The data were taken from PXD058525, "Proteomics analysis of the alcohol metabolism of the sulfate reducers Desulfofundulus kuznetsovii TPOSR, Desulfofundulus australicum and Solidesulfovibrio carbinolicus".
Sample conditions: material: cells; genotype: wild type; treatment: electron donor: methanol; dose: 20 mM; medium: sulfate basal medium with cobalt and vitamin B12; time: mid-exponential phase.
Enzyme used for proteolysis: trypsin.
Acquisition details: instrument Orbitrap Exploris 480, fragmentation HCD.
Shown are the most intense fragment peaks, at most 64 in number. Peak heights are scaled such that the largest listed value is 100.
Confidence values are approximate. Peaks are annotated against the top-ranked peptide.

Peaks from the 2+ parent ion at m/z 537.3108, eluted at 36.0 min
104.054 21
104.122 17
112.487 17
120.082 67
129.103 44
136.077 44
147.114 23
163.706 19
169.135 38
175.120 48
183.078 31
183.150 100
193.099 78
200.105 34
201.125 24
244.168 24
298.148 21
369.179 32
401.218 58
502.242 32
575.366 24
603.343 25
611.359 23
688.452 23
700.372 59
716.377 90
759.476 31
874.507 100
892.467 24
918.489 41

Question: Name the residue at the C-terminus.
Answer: Residue: lysine (K).

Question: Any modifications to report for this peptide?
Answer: Negative.

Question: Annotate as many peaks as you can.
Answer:
- 147.114: y1 +K
- 575.366: y5
- 688.452: y6 +I
- 759.476: y7 +A
- 874.507: y8 +D
- 200.105: b2 +AQ
- 129.103: y1-H2O
- 183.078: b2-NH3
- 104.054: immonium M

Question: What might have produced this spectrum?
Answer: AQDAIMALLK
P(correct): 99%